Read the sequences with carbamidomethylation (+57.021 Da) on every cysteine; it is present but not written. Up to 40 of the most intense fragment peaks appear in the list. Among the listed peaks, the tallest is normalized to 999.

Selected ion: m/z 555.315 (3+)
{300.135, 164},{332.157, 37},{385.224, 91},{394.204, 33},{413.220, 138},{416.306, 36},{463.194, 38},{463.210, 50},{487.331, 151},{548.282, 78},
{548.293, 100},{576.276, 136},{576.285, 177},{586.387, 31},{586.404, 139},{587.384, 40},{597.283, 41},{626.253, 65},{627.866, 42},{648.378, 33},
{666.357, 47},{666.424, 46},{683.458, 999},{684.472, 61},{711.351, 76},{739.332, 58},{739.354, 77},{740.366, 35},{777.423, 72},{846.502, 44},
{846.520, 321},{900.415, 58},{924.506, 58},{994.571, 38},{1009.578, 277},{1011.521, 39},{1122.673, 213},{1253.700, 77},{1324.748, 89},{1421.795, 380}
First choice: EIPAMIYYPVALRK (almost certain)
Modified residues: none | Formula: C79H126N18O19S | Backbone bonds with an ion: 9 of 13 | Order taken from the database: E1-I2, A11-K14
Peak labels: 413.220 = int IPAM, 487.331 = y(4), 576.285 = int PAMIY, 586.404 = y(5), 666.424 = y(6)-17, 683.458 = y(6), 739.354 = int PAMIYY, 846.520 = y(7), 1009.578 = y(8), 1122.673 = y(9), 1253.700 = y(10), 1324.748 = y(11), 1421.795 = y(12)

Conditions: The sample analysed here came from Chryseobacterium nematophagum. The sample: material: culture supernatant (secreted proteins); genotype: wild type; time: overnight culture; extract: TCA precipitation. Cleavage enzyme: trypsin. Instrument = timsTOF HT.